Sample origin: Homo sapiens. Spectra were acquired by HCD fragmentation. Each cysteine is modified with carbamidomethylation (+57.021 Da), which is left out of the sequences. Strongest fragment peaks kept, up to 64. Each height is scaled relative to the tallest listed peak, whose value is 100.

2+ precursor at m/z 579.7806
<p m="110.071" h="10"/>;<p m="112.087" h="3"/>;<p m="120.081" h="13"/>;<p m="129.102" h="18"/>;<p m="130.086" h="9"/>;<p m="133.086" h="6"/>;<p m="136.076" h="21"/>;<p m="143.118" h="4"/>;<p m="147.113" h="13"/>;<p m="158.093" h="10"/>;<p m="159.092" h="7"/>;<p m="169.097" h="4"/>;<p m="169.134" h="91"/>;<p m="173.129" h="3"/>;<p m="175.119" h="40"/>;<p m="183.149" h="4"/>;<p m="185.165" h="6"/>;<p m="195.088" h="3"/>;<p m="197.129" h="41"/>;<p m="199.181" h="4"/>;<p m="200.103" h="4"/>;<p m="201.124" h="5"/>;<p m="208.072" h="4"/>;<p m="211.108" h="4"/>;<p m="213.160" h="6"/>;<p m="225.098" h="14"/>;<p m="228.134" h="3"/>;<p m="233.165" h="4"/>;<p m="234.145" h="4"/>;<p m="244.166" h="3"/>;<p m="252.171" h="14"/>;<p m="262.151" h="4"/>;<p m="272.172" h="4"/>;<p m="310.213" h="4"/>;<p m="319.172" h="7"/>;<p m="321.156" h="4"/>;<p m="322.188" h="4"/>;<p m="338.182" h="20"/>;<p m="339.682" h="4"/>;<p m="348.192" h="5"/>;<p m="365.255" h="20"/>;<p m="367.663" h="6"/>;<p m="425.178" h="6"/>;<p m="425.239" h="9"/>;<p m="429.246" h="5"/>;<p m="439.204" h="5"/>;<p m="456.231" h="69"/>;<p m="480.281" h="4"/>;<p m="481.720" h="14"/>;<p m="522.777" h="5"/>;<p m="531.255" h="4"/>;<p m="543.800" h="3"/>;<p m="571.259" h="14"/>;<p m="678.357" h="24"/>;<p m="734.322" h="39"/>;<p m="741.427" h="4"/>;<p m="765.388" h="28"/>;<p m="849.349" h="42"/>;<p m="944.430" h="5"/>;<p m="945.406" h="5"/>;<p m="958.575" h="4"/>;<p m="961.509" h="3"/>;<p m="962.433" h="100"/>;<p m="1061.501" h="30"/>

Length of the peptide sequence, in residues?
The peptide has 10 residues.

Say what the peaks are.
962.433 [y8], 169.134 [a2], 456.231 [y4], 849.349 [y7], 197.129 [b2], 175.119 [y1], 734.322 [y6], 1061.501 [y9], 136.076 [immonium Y], 481.720 [y8++], 571.259 [y5], 110.071 [immonium H], 158.093 [y1-NH3], 425.239 [b4], 319.172 [y3], 185.165 [internal VL-CO], 213.160 [internal VL], 367.663 [y6++], 425.178 [y7++], 944.430 [y8-H2O], 439.204 [y4-NH3], 945.406 [y8-NH3], 531.255 [y9++], 262.151 [y2], 310.213 [b3], 112.087 [immonium R-NH3], 195.088 [internal HG]

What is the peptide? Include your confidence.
{"PVLDYDHGSR": "firm"}

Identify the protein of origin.
Matrin-3 (MATR3, P43243), residues 198 to 207.

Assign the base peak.
m/z: 962.433 | Ion: y8 | Description: the last 8 residues (LDYDHGSR), charge 1+